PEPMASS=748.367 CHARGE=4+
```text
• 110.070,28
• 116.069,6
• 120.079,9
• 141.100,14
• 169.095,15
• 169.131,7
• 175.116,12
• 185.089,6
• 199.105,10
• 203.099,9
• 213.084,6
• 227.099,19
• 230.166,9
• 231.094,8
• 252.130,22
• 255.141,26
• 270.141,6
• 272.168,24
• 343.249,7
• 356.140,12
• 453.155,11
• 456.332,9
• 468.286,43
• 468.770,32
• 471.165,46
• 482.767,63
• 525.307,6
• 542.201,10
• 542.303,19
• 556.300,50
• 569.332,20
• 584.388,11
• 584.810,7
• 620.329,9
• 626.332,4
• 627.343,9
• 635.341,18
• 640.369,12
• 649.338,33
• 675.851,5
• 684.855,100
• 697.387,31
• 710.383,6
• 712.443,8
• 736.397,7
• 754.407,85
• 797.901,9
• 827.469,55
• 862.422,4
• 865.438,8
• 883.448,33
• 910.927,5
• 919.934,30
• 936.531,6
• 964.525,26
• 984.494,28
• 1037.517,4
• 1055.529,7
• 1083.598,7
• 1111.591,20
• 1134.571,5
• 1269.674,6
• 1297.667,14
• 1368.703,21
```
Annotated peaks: 175.116: y1, 272.168: y2, 468.286: y4, 569.332: y5, 640.369: y6, 697.387: y7, 754.407: y8, 883.448: y9, 984.494: y10, 1055.529: y11, 343.249: b1, 456.332: b2, 584.388: b3, 712.443: b4, 827.469: b5, 964.525: b6, 482.767: b6^2, 1111.591: b7, 556.300: b7^2, 1297.667: b8, 649.338: b8^2, 1368.703: b9, 684.855: b9^2, 797.901: b11^2, 862.422: b12^2, 919.934: b13^2, 255.141: y2-NH3, 736.397: y8-H2O, 865.438: y9-H2O, 1037.517: y11-H2O, 1134.571: y12-H2O, 675.851: b9-H2O^2, 910.927: b13-H2O^2, 936.531: a6, 1083.598: a7, 1269.674: a8, 141.100: int(AP-CO), 169.095: int(AP), 185.089: int(DP-CO), 199.105: int(TP), 203.099: int(TE-CO), 213.084: int(DP), 227.099: int(PE), 231.094: int(TE), 252.130: int(PAT-H2O), 270.141: int(PAT), 356.140: int(PEE), 471.165: int(PEED), 110.070: imm H, 120.079: imm F, 230.166: whole tag
Proposed peptides: {"[+229.1629]-LIQQDHFWAPEEDPATEGGATPVPR": "99%"}
Modified residues: a TMT 6/10/11-plex tag on the N-terminus
Formula: C131[13C]4H201N34[15N]O42
Calculated mass: 2989.4773 Da
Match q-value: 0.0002
From protein: Capping protein, Arp2/3 and myosin-I linker protein 2 (Carmil2, Q3V3V9)
Protein's organism: Mus musculus

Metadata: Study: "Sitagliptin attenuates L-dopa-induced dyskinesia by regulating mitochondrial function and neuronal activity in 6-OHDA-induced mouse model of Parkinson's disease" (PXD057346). The sample comes from Mus musculus. Conditions of this sample: run type: fraction series; material: striatum; mixed conditions: vehicle + L-dopa and sitagliptin + L-dopa; fraction: fraction 11. Protease: trypsin. The measurements used Orbitrap Exploris 240 as the mass spectrometer and HCD for fragmentation.